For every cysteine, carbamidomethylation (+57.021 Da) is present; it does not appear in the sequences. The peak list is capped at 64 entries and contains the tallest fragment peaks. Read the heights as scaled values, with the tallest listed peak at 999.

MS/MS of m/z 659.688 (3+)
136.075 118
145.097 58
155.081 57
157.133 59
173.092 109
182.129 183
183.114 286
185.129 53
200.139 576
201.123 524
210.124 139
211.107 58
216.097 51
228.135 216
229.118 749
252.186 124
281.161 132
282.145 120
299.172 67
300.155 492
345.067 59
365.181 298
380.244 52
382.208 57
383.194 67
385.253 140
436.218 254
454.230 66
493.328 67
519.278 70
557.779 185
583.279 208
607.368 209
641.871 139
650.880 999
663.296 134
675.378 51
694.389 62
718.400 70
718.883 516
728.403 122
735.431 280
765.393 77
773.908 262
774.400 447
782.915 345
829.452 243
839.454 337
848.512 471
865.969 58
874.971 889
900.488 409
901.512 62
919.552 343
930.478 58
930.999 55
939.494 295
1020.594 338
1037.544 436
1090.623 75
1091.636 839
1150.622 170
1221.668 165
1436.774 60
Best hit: VEALQSQALHATSQQPLR
Confidence: very strong
Lower-ranked matches: none close
Monoisotopic mass: 1976.0439 Da
Matched intensity: 49%
Species: Homo sapiens
Neutral mass: 1976.042 Da
Fragment annotation:
874.971,y16++
229.118,b2
201.123,a2
718.883,y13++
300.155,b3
774.400,y14-NH3++
1037.544,y9
900.488,y8
782.915,y14++
839.454,y15++
939.494,y17++
773.908,y14-H2O++
829.452,y7
1150.622,y10
1221.668,y11
385.253,y3
728.403,y6
282.145,b3-H2O
173.092,int AT
519.278,y9++
157.133,int AL-CO
211.107,b2-H2O
145.097,int AT-CO
865.969,y16-H2O++
155.081,int AT-H2O
185.129,int AL
216.097,int QS

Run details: The sample was sourced from Homo sapiens. Experimental condition: strain: HCA2-hTert; material: primary fibroblasts; genotype: wild type; treatment: heavy SILAC labeling (13C6 Arg, 13C6 Lys); time: 4 days of labeling; medium: SILAC MEM with 15% dialyzed FBS; setting: confluent quiescent culture; fraction: 5. Precursors were fragmented using HCD.